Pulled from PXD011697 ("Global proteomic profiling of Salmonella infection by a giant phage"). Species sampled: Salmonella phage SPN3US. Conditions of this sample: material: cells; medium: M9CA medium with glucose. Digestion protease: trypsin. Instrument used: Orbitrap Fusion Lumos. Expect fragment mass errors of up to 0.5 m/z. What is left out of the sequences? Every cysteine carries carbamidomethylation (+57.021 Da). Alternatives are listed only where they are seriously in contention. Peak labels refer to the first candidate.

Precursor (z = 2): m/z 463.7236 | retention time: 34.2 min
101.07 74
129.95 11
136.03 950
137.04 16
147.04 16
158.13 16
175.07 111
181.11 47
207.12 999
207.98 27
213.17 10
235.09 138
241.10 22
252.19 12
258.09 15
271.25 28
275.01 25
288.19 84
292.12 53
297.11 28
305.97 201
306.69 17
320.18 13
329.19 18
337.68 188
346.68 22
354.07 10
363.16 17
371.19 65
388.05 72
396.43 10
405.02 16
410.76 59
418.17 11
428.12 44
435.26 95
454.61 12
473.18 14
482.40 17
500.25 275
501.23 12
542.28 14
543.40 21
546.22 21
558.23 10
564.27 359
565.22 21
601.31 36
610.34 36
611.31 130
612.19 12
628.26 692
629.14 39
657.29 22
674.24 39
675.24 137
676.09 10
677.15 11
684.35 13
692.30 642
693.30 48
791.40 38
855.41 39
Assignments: 175.07: y1; 288.19: y2; 435.26: y3; 564.27: y4; 692.30: y5; 346.68: y5 2+; 855.41: y6; 428.12: y6 2+; 235.09: b2; 271.25: y2-NH3; 546.22: y4-H2O; 674.24: y5-H2O; 675.24: y5-NH3; 337.68: y5-H2O 2+; 207.12: a2; 611.31: a5; 136.03: Imm-Y; 565.22: y4 isotope; 676.09: y5-NH3 isotope; 693.30: y5 isotope
Peptide call: AYQEM(+15.99)LR
Confidence in the match: very high
Calculated mass: 925.4328 Da
Bonds covered: 6 of 6
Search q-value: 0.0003
Protein's organism: Salmonella phage
Measured neutral mass: 925.433 Da
Stretches of unproven order: none